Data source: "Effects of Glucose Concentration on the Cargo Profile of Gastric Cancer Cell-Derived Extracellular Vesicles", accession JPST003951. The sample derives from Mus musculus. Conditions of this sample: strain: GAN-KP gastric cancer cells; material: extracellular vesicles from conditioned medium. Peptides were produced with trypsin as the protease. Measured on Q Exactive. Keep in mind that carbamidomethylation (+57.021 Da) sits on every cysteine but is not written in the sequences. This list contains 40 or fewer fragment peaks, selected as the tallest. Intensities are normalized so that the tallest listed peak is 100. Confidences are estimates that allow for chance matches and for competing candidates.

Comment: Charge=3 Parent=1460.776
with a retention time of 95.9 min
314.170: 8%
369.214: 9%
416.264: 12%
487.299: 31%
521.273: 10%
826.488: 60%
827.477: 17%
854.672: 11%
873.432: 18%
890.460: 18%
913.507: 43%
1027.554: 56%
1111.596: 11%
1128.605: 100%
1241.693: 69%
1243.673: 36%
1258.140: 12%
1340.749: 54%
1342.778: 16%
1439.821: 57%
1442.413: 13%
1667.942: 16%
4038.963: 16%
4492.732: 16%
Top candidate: LAELNSYVPVTAYTGPLVEDFLSSFQVVVLTNSPLEAQLR, probability 0.90
Mods: none; Explained intensity: 77%; Bond coverage: 11 of 39; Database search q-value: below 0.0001; From protein: Ubiquitin-like modifier-activating enzyme 1 (Uba1, Q02053); Protein's organism: Mus musculus; Observed mass: 4379.306 Da
Ion assignments: 1128.605 [y(10)] | 1241.693 [y(11)] | 826.488 [y(7)] | 1439.821 [y(13)] | 1027.554 [y(9)] | 1340.749 [y(12)] | 913.507 [y(8)] | 487.299 [y(4)] | 890.460 [b(8)] | 873.432 [b(8)-NH3] | 416.264 [y(3)] | 1111.596 [y(10)-NH3] | 369.214 [internal PVTA] | 314.170 [b(3)]